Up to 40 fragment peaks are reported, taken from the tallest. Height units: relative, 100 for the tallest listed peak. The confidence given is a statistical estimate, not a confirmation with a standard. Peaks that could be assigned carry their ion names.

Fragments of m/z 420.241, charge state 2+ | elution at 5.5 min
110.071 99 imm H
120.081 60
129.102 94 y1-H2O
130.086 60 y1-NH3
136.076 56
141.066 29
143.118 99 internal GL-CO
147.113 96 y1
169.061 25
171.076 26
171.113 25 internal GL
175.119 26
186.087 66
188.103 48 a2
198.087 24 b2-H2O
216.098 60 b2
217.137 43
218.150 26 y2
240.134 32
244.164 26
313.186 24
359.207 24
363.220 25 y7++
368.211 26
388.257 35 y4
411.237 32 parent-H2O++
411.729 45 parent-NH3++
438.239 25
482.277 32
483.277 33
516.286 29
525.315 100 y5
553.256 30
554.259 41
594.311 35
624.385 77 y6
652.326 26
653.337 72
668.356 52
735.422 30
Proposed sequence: NTVHGLAK
Match probability: 0.99
Not ruled out: none
Molecular formula: C36H62N12O11
Calculated monoisotopic mass: 838.4661 Da
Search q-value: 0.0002
Neutral mass: 838.467 Da

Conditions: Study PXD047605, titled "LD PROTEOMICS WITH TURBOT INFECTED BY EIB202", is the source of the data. Species sampled: Scophthalmus maximus. Sample details: material: liver lipid droplets; time: 48 hours post-injection; treatment: PBS injection (control). Proteins were cut into peptides with trypsin. Precursors were fragmented using HCD; instrument: Q Exactive HF.